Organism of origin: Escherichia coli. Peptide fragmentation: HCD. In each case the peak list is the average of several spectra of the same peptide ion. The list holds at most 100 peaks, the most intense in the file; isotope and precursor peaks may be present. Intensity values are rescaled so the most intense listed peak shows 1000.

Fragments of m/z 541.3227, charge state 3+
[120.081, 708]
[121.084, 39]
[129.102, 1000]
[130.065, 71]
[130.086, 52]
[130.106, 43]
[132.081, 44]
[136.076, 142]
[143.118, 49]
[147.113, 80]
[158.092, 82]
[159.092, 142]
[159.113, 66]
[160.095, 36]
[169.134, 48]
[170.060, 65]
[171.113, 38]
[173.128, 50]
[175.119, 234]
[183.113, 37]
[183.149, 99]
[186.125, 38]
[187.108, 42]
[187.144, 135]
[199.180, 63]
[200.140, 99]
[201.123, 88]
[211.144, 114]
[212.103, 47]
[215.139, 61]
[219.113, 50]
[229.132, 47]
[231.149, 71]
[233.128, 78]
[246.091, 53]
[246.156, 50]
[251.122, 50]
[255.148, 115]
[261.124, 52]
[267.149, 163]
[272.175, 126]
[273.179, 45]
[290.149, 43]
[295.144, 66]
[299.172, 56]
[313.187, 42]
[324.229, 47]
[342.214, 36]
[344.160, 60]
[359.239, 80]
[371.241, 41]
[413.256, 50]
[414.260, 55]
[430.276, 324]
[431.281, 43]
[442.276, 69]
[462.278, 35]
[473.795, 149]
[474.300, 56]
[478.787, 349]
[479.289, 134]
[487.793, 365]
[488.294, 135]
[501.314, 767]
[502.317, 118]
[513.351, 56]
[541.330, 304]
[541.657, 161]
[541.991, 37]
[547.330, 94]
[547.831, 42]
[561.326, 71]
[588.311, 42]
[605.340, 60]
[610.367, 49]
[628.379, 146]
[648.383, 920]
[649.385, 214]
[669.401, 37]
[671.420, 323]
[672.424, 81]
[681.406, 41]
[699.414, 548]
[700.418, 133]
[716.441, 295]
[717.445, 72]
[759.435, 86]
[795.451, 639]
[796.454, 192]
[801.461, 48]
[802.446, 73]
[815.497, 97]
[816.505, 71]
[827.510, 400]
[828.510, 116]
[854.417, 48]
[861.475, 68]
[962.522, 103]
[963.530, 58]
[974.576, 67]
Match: TLRGISAKFFAALAR
Reliability: 99%
Elemental formula: C75H124N22O18 | Calculated mass: 1620.9464 Da | Matched intensity: 66% | Backbone bonds with an ion: 11 of 14 | Protein match: Bifunctional aspartokinase/homoserine dehydrogenase 1 (thrA, P00561) | Position in protein: 408-422 | Taxon: Escherichia coli | Residues whose order the peaks leave open: T1-L2, G4-S6
Peak assignments: [(648.383, "y6"), (501.314, "y5"), (120.081, "Imm-F"), (795.451, "y7"), (699.414, "b7"), (827.510, "b8"), (487.793, "b9^2"), (478.787, "b9-H2O^2"), (430.276, "y4"), (671.420, "a7"), (541.330, "precursor^3"), (175.119, "y1"), (649.385, "y6+i"), (796.454, "y7+i"), (267.149, "int. FF-CO"), (541.657, "precursor^3+i"), (628.379, "b6"), (187.144, "a2"), (488.294, "b9^2+i"), (479.289, "b9-H2O^2+i"), (700.418, "b7+i"), (502.317, "y5+i"), (828.510, "b8+i"), (200.140, "int. AK"), (201.123, "int. IS"), (158.092, "y1-NH3"), (672.424, "a7+i"), (359.239, "y3"), (561.326, "b10^2"), (974.576, "b9"), (295.144, "int. FF"), (215.139, "b2"), (414.260, "b8^2"), (173.128, "int. IS-CO"), (219.113, "int. FA"), (246.156, "y2"), (413.256, "y4-NH3"), (610.367, "b6-H2O"), (143.118, "int. GI-CO"), (229.132, "y2-NH3"), (290.149, "int. FAA"), (431.281, "y4+i"), (371.241, "b3"), (681.406, "b7-H2O"), (121.084, "Imm-F+i"), (171.113, "int. GI"), (186.125, "b3^2"), (183.113, "int. IS-H2O"), (541.991, "precursor^3+2i"), (342.214, "y3-NH3"), (462.278, "y8^2")]